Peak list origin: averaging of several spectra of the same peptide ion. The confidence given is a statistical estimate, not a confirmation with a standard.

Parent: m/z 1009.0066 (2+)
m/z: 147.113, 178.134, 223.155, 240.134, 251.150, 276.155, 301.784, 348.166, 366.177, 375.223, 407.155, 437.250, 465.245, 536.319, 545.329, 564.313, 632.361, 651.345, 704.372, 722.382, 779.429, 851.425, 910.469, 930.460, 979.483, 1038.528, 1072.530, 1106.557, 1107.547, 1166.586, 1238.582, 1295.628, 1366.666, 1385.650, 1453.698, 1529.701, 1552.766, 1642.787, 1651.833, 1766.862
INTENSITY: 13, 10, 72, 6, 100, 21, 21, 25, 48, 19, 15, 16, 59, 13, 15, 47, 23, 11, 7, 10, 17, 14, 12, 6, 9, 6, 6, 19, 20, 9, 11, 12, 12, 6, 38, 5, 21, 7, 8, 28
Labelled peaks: 147.113 is y1, 276.155 is y2, 375.223 is y3, 545.329 is y5, 632.361 is y6, 779.429 is y7, 910.469 is y8, 1038.528 is y9, 1166.586 is y10, 1295.628 is y11, 1366.666 is y12, 1453.698 is y13, 1552.766 is y14, 1651.833 is y15, 1766.862 is y16, 251.150 is b2, 366.177 is b3, 465.245 is b4, 564.313 is b5, 651.345 is b6, 722.382 is b7, 851.425 is b8, 979.483 is b9, 1107.547 is b10, 1238.582 is b11, 1385.650 is b12, 1529.701 is b14, 1642.787 is b15, 348.166 is b3-18, 704.372 is b7-18, 223.155 is a2, 437.250 is a4, 536.319 is a5
Best candidate: HLDVVSAEQQMFSGLVEK
How sure: secure
Next best: none in contention
Modifications: none
Theoretical neutral mass: 2015.9986 Da
Matched intensity: 90%
Protein: ATP synthase epsilon chain (atpC, P0A6E6)
Position in protein: 6-23
Species: Escherichia coli
Order not fixed by the main ion series: H1-L2

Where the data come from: This one is from Escherichia coli. Peptides were fragmented with HCD.